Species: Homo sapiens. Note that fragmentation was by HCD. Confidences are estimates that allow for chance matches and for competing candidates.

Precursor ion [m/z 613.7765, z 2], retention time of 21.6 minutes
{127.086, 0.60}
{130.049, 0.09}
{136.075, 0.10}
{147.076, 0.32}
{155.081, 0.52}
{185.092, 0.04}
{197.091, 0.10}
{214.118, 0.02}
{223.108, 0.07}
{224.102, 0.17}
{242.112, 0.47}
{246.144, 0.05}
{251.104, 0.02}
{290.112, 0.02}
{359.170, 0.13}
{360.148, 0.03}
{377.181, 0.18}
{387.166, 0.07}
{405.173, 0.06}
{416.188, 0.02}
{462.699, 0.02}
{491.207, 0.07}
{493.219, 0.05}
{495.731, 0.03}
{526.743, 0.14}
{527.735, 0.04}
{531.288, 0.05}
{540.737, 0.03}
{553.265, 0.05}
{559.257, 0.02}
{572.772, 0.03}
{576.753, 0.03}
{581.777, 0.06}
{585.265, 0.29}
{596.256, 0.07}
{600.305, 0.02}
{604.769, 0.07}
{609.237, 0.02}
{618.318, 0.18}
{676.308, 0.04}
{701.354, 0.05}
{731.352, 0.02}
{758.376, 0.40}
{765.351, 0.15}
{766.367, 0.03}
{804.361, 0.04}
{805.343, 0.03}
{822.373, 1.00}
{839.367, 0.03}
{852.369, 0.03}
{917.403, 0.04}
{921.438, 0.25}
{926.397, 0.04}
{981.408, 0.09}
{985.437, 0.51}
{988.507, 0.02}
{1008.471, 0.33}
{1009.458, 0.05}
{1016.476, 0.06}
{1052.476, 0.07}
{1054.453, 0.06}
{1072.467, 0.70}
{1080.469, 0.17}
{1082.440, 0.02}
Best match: GPSYGM[+15.9949]SREVQ 0.99
PTMs: oxidation on M6; Elemental formula: C50H79N15O19S; Theoretical neutral mass: 1225.5397 Da; Explained intensity: 89%; Bonds covered: 10 of 10; Taxon: Homo sapiens
Fragment matches:
{127.086, 0.60} (a2)
{130.049, 0.09} (y1-NH3)
{136.075, 0.10} (imm(Y))
{147.076, 0.32} (y1)
{155.081, 0.52} (b2)
{185.092, 0.04} (int PS)
{197.091, 0.10} (?)
{214.118, 0.02} (a3)
{223.108, 0.07} (?)
{224.102, 0.17} (b3-H2O)
{242.112, 0.47} (b3)
{246.144, 0.05} (y2)
{251.104, 0.02} (?)
{290.112, 0.02} (?)
{359.170, 0.13} (?)
{360.148, 0.03} (?)
{377.181, 0.18} (a4)
{387.166, 0.07} (b4-H2O)
{405.173, 0.06} (b4)
{416.188, 0.02} (?)
{462.699, 0.02} (?)
{491.207, 0.07} (b9 2+)
{493.219, 0.05} (y8 2+)
{495.731, 0.03} (?)
{526.743, 0.14} (?)
{527.735, 0.04} (y9-H2O 2+)
{531.288, 0.05} (y4)
{540.737, 0.03} (b10 2+)
{553.265, 0.05} (y10-CH4SO 2+)
{559.257, 0.02} (?)
{572.772, 0.03} (?)
{576.753, 0.03} (y10-NH3 2+)
{581.777, 0.06} (prec-CH4SO 2+)
{585.265, 0.29} (y10 2+)
{596.256, 0.07} (?)
{600.305, 0.02} (y5-H2O)
{604.769, 0.07} (prec-H2O 2+)
{609.237, 0.02} (b6)
{618.318, 0.18} (y5)
{676.308, 0.04} (?)
{701.354, 0.05} (y6-CH4SO)
{731.352, 0.02} (?)
{758.376, 0.40} (y7-CH4SO)
{765.351, 0.15} (y6)
{766.367, 0.03} (?)
{804.361, 0.04} (y7-H2O)
{805.343, 0.03} (y7-NH3)
{822.373, 1.00} (y7)
{839.367, 0.03} (?)
{852.369, 0.03} (b8)
{917.403, 0.04} (b9-CH4SO)
{921.438, 0.25} (y8-CH4SO)
{926.397, 0.04} (?)
{981.408, 0.09} (b9)
{985.437, 0.51} (y8)
{988.507, 0.02} (?)
{1008.471, 0.33} (y9-CH4SO)
{1009.458, 0.05} (?)
{1016.476, 0.06} (b10-CH4SO)
{1052.476, 0.07} (a10)
{1054.453, 0.06} (y9-H2O)
{1072.467, 0.70} (y9)
{1080.469, 0.17} (b10)
{1082.440, 0.02} (?)